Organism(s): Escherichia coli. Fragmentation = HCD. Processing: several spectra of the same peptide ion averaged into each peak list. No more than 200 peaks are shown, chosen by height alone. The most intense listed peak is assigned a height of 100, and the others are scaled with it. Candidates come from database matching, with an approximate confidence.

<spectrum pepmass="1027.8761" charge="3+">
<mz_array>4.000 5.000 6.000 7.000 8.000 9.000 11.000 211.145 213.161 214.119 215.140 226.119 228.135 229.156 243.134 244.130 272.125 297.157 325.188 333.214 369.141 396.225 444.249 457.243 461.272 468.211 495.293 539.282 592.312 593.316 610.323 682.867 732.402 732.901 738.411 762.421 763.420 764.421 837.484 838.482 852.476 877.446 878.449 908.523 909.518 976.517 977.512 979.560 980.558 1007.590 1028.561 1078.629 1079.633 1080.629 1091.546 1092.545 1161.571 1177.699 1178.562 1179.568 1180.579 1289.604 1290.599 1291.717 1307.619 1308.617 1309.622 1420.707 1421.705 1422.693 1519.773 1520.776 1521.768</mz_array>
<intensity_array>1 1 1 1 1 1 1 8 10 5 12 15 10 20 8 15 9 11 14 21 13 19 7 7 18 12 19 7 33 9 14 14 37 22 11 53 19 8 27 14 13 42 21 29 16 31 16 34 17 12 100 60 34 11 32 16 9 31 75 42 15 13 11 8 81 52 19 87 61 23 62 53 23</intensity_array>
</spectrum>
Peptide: APQVVDKVAAVVNN[+0.9840]GVVLESDVDGLMQSVK [90%]; APQVVDKVAAVVN[+0.9840]NGVVLESDVDGLMQSVK [10%]
The fragments leave the site open.
Modified residues: deamidation on N14
Molecular formula: C133H225N35O46S
Calculated monoisotopic mass: 3080.6064 Da
Share of listed intensity explained: 80%
Source protein: Chaperone SurA (surA, P0ABZ6)
Taxon: Escherichia coli
Fragment assignments (first sequence): {"1420.707": "y13", "1307.619": "y12", "1519.773": "y14", "1421.705": "y13 M+1", "1078.629": "b11", "1520.776": "y14 M+1", "762.421": "y7", "1308.617": "y12 M+1", "877.446": "y8", "732.402": "b15^2+", "1079.633": "b11 M+1", "979.560": "b10", "592.312": "y5", "1091.546": "y10", "1177.699": "b12", "976.517": "y9", "908.523": "b9", "837.484": "b8", "1521.768": "y14 M+2", "1422.693": "y13 M+2", "732.901": "b15^2+ M+1", "333.214": "y3", "878.449": "y8 M+1", "229.156": "y2-NH3", "396.225": "b4", "763.420": "y7 M+1", "495.293": "b5", "1309.622": "y12 M+2", "461.272": "y4", "980.558": "b10 M+1", "977.512": "y9 M+1", "909.518": "b9 M+1", "1092.545": "y10 M+1", "226.119": "int. PQ", "244.130": "int. DK", "325.188": "int. PQV", "838.482": "b8 M+1", "610.323": "b6", "1289.604": "y12-H2O", "215.140": "int. LE-CO", "297.157": "b3", "738.411": "b7", "1290.599": "y12-H2O M+1", "1080.629": "b11 M+2", "213.161": "int. VL", "228.135": "int. QV", "593.316": "y5 M+1", "272.125": "int. N[+0.9840]GV", "243.134": "int. LE", "764.421": "y7 M+2", "444.249": "y4-NH3", "539.282": "int. PQVVD", "214.119": "int. VN"}